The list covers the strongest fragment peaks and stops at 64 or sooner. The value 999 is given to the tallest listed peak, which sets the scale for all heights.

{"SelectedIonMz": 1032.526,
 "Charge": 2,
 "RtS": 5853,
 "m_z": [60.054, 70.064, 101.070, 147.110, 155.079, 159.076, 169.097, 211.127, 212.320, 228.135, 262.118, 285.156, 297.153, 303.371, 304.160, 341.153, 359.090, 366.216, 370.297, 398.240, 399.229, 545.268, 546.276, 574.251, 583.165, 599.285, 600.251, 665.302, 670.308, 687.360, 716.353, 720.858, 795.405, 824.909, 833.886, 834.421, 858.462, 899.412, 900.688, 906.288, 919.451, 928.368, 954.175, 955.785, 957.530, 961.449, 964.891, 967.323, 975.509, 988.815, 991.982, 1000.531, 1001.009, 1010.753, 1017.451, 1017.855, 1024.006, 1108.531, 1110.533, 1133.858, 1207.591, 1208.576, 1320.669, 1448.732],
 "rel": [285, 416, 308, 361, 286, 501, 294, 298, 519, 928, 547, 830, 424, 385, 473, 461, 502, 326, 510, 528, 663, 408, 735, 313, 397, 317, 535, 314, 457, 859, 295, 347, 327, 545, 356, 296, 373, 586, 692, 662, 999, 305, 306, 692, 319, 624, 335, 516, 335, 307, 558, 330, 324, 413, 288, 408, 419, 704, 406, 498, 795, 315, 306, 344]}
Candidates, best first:
  NLGLM(ox)AAGLVFDDTGGVLER (99%)
PTMs: oxidation on M5
Elemental formula: C89H146N24O30S
Bonds covered: 12 of 19
From protein: Poly(3-hydroxyalkanoate) polymerase subunit PhaC (phaC, I3R9Z4)
Position in protein: 169-188
Matched peaks: 228.135 b2, 687.360 b7, 285.156 b3, 1207.591 y11, 1108.531 y10, 399.229 y3-H2O, 961.449 y9, 824.909 y16-H2O++, 398.240 b4, 304.160 y2, 1024.006 p-NH3++, 545.268 b5, 1448.732 y14, 975.509 y19++, 599.285 b6-NH3, 1320.669 y12, 716.353 y14-NH3++

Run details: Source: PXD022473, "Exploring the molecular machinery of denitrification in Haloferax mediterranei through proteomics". Sample: Haloferax mediterranei ATCC 33500. Sample conditions: strain: R-4 (ATCC 33500); material: membrane fraction (detergent micelles); genotype: wild type; treatment: anaerobic with 50 mM nitrate (denitrifying); time: 6 days anaerobic incubation; medium: 20% salt water with 0.5% yeast extract; extract: Triton X-100 solubilised membrane proteins; method: reversed-phase peptide LC, positive ESI QTOF, Auto MS/MS. Proteolysis: trypsin. Fragmentation | CID.